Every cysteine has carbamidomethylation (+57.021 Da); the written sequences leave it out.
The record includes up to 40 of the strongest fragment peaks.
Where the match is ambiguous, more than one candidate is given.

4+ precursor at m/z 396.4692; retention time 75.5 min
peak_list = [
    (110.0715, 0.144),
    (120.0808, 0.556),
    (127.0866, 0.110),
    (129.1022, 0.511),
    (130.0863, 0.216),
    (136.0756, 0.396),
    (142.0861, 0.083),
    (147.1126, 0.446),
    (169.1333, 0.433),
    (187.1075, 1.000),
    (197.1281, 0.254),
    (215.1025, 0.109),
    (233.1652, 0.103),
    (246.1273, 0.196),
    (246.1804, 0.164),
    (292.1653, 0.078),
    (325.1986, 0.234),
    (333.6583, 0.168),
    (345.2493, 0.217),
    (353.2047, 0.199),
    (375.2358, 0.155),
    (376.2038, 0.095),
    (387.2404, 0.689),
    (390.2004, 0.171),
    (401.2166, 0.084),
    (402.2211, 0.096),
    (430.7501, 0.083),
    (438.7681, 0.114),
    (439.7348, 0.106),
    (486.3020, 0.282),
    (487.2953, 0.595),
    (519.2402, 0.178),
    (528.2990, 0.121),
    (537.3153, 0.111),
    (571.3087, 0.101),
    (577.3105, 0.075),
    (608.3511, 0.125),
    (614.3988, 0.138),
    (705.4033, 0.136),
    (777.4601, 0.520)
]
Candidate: (pyro)-QNRHFIVPASRFK
Chance of being right: 0.99
PTMs: cyclisation to pyroglutamate on the N-terminus
Elemental formula: C73H111N23O17
Calculated mass: 1581.8528 Da
Error: -3.2 ppm
Matched intensity: 32%
Bond coverage: 7 of 12
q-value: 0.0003
Neutral mass: 1581.848 Da
Fragment assignments: 120.08 = imm. F | 129.10 = y(1)-18 | 147.11 = y(1) | 130.09 = y(1)-17 | 353.20 = y(6)^2+ | 519.24 = b(4) | 390.20 = b(6)^2+ | 333.66 = b(5)^2+ | 110.07 = imm. H | 705.40 = y(6) | 608.35 = y(5) | 537.32 = y(4) | 439.73 = b(7)^2+

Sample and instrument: Material from Homo sapiens was analysed. Recorded for this sample: material: brain; extract: sarkosyl-insoluble fraction; method: label-free LC-MS/MS, Q Exactive Plus. The peptides result from digestion with trypsin. Fragment ions were generated by HCD.